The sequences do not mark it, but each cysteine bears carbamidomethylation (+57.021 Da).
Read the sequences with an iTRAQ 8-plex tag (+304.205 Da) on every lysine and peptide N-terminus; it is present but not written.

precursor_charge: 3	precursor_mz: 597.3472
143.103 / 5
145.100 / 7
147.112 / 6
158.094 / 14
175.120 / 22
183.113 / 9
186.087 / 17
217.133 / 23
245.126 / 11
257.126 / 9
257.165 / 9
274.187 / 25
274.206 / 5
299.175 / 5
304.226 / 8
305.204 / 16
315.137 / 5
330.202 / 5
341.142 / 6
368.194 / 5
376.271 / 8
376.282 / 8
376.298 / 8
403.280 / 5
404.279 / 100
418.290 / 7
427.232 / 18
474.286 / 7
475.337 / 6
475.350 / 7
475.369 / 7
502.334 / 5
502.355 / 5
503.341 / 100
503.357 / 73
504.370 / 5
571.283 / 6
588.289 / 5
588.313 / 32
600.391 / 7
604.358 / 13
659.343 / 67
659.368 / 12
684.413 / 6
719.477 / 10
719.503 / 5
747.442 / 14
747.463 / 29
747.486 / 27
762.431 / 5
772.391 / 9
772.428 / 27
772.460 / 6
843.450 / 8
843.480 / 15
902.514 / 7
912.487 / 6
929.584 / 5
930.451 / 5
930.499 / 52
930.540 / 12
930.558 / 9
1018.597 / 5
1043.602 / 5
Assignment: VVPFISAIANAEVR 0.99
Precursor mass error: -11.6 ppm
Explained intensity: 59%
Bonds covered: 11 of 13
Residues the ladder does not order: N10-E12
Peaks accounted for: b1 404.279; b2 503.357; y6 659.343; y9 930.499; y5 588.313; b4 747.463; y7 772.428; y2 274.187; int(PF-CO) 217.133; y1 175.120; int(AN) 186.087; y8 843.480; y1-NH3 158.094; int(PF) 245.126; a4 719.477; y2-NH3 257.165; int(ANA) 257.126; a1 376.282; a2 475.350; b3 600.391; y5-NH3 571.283; y9-H2O 912.487; y10 1043.602; b6-H2O 929.584

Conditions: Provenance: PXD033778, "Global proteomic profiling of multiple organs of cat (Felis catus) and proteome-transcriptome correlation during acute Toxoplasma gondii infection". Source organism: Felis catus. Sample details: time: 7 days post-infection. Proteolytic enzyme: trypsin. For these measurements the instrument was TripleTOF 5600.